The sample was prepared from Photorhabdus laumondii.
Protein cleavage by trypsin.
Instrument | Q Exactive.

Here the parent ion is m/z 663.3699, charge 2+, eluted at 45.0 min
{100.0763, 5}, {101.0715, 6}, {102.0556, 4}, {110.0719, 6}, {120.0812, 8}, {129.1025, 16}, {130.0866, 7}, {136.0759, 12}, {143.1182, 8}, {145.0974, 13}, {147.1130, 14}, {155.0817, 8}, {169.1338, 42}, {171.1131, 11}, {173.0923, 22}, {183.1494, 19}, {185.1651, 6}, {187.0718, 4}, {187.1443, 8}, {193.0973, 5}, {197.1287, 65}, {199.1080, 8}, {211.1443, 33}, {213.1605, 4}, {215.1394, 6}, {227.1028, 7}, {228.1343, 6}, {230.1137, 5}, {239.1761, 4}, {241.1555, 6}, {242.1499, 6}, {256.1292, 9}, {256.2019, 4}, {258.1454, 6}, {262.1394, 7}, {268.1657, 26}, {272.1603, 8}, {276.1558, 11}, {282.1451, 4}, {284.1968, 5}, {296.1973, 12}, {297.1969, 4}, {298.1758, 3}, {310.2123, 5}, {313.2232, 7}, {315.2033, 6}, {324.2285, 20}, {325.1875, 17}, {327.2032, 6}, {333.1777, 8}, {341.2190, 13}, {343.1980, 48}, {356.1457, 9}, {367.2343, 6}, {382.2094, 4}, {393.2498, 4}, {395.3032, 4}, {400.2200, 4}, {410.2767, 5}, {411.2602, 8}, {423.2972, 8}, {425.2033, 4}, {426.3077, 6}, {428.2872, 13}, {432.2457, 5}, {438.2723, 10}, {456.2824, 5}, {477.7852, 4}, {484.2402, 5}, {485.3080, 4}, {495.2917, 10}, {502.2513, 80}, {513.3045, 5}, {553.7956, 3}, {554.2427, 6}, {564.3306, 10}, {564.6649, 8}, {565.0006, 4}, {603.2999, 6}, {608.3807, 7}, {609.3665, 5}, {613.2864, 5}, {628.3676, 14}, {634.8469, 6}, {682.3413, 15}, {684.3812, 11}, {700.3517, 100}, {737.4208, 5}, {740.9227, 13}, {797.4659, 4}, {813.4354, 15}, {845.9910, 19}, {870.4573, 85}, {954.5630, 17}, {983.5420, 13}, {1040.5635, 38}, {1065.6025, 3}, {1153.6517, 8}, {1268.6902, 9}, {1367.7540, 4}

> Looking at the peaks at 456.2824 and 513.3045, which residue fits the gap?
A gap of 57.0221 fits glycine (G), residue mass 57.0215.

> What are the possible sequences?
#1 ATLGIGLPTPEEK	confident, 99%

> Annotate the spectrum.
700.3517 -> y6; 870.4573 -> y8; 502.2513 -> y4; 197.1287 -> int(TL-18); 343.1980 -> b4; 1040.5635 -> y10; 211.1443 -> int(LP); 268.1657 -> b3-18; 173.0923 -> b2; 183.1494 -> int(LP-28); 325.1875 -> b4-18; 129.1025 -> y1-18; 682.3413 -> y6-18; 813.4354 -> y7; 147.1130 -> y1; 983.5420 -> y9; 428.2872 -> a5; 145.0974 -> a2; 341.2190 -> int(LGIG); 171.1131 -> int(LG); 276.1558 -> y2; 495.2917 -> b6-18; 438.2723 -> b5-18; 356.1457 -> int(PEE); 155.0817 -> b2-18; 272.1603 -> int(TLG); 187.1443 -> int(TL-28); 143.1182 -> int(LG-28); 1153.6517 -> y11; 199.1080 -> int(PT); 130.0866 -> y1-17; 227.1028 -> int(PE); 608.3807 -> b7-18; 228.1343 -> int(GIG); 315.2033 -> a4; 215.1394 -> int(TL); 603.2999 -> y5; 554.2427 -> int(PTPEE); 258.1454 -> y2-18; 513.3045 -> b6; 284.1968 -> int(LGI); 484.2402 -> y4-18; 456.2824 -> b5; 425.2033 -> int(PTPE); 102.0556 -> E immonium; 485.3080 -> a6

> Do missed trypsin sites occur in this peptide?
The peptide contains none.

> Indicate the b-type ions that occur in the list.
b2, b4, b5 and b6.

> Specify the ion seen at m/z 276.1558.
The peak at m/z 276.1558 is y2: the last 2 residues (EK), charge 1+.

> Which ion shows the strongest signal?
Peak at m/z 700.3517, assigned y6: the last 6 residues (PTPEEK), charge 1+.